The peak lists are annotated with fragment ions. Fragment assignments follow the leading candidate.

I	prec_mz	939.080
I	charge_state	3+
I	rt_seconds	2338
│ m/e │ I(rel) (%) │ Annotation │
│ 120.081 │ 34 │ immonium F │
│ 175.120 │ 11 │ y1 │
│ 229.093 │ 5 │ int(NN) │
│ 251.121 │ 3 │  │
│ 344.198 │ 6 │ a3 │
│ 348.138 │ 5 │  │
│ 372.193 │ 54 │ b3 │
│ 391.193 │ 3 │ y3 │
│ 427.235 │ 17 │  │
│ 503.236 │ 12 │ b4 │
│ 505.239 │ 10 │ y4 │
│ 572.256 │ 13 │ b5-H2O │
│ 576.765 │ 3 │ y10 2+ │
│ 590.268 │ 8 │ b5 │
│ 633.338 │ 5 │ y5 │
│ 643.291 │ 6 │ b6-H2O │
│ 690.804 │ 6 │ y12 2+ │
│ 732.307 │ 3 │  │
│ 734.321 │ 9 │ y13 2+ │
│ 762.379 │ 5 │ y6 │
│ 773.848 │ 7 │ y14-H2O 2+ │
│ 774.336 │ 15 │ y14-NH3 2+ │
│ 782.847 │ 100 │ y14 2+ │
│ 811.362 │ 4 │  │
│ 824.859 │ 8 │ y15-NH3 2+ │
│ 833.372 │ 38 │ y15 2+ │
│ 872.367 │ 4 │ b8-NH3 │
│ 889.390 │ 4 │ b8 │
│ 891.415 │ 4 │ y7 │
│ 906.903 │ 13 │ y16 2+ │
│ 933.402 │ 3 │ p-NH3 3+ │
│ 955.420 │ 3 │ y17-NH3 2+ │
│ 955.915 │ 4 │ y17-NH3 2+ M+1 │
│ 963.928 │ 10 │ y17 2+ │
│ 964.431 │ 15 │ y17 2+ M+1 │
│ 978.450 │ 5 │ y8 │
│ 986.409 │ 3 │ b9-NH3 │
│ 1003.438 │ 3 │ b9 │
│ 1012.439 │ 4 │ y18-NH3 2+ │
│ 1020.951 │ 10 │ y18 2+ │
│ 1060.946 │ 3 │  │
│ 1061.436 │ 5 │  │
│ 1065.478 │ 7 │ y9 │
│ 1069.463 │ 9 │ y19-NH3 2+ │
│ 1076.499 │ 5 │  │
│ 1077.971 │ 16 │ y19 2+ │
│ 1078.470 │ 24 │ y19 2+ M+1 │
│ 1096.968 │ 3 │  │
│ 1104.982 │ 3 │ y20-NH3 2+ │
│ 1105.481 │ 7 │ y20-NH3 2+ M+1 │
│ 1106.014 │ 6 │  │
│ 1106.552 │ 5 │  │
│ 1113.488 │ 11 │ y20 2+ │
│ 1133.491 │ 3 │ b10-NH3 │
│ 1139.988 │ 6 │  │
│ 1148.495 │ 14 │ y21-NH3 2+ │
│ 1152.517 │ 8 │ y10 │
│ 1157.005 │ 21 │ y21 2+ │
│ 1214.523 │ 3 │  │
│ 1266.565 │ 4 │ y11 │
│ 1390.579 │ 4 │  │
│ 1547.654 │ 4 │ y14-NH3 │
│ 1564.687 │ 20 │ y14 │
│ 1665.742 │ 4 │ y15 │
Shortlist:
  [-17.0265]-QLFMSANNNFTPSNNSSSEEKNTDR [near certain, 99%]
PTMs: cyclisation to pyroglutamate on the N-terminus | Bond coverage: 21 of 24 | Protein match: Cell growth regulator with RING finger domain protein 1 (CGRRF1, Q99675) | Position in protein: 227-251 | Protein's organism: Homo sapiens | Observed mass: 2814.218 Da | Residues the ladder does not order: Q1-F3, T23-D24

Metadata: Species: Homo sapiens. Digestion: trypsin. Tandem mass spectra were obtained by HCD.